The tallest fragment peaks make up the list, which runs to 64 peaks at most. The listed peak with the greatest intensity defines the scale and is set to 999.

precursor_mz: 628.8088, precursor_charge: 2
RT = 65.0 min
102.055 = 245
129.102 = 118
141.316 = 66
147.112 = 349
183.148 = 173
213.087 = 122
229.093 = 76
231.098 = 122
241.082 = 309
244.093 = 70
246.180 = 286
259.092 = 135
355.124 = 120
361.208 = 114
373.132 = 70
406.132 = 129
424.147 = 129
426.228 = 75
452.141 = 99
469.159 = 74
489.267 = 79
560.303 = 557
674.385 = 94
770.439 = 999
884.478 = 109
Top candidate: EENNPIAQDVK - 0.99
PTMs: none
Chemical formula: C52H85N15O21
Bond coverage: 8 of 10
Precursor neutral mass: 1255.603 Da
Residues the ladder does not order: P5-I6
Fragment ions: 102.06 a1; 129.10 y1-18; 147.11 y1; 229.09 NN internal; 231.10 a2; 241.08 b2-18; 244.09 EN internal; 246.18 y2; 259.09 b2; 355.12 b3-18; 361.21 y3; 373.13 b3; 489.27 y4; 560.30 y5; 770.44 y7; 884.48 y8

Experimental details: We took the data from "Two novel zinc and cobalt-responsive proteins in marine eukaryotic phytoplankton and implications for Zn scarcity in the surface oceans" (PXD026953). Experimental condition: organism: Thalassiosira pseudonana; strain: CCMP1335; material: whole cells; treatment: zinc added (no cobalt); time: log phase; medium: EDTA-buffered trace metal seawater medium. Protease: trypsin. Measured on Q Exactive.